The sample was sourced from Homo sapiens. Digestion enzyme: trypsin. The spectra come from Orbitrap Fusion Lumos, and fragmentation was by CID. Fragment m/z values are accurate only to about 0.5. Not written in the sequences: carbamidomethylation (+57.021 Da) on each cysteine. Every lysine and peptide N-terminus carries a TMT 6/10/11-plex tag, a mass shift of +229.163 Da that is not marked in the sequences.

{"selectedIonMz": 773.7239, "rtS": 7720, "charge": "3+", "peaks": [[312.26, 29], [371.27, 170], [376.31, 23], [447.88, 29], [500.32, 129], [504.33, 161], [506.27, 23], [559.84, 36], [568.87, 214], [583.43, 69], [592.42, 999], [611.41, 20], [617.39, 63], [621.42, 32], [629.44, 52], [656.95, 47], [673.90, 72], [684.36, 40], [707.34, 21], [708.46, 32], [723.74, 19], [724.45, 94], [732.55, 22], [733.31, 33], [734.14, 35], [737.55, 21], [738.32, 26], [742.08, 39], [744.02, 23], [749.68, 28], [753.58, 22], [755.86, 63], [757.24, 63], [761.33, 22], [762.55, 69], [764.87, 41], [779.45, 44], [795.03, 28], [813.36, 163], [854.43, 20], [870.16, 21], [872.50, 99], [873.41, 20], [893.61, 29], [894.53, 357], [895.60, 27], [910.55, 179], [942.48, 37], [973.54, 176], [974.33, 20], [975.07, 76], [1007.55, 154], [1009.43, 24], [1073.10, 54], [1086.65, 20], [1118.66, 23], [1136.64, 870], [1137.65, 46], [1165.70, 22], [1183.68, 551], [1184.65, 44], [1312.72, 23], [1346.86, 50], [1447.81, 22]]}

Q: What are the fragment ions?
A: y3 +PVR = 371.27, y4 +E = 500.32, y5 +E = 629.44, y7 +S[+27.9949]Q = 872.50, y8 +T = 973.54, y9 +I = 1086.65, y10 +P = 1183.68, y10^2 = 592.42, y11 +E = 1312.72, y11^2 = 656.95, b2 +YI = 506.27, b3 +D = 621.42, b4 +S = 708.46, b5 +A = 779.45, b6 +D = 894.53, b7 +L = 1007.55, b7^2 = 504.33, b8 +E = 1136.64, b8^2 = 568.87, b9^2 +P = 617.39, b10 +I = 1346.86, b10^2 = 673.90, b11 +T = 1447.81, b11^2 = 724.45, b14^2 +S[+27.9949]QE = 910.55, b15^2 +E = 975.07, b17^2 +PV = 1073.10, y5-H2O = 611.41, y7-H2O = 854.43, y10-H2O = 1165.70, b8-H2O = 1118.66, y7+i = 873.41, b6+i = 895.60, b8+i = 1137.65, y10+i = 1184.65

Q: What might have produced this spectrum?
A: YIDSADLEPITS[+27.9949]QEEPVR, probability 0.90

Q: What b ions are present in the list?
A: b2, b3, b4, b5, b6, b7, b8, b9, b10, b11, b14, b15 and b17.

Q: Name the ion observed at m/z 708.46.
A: The peak at m/z 708.46 is the ion b4, which here means the first 4 residues (YIDS), charge 1+.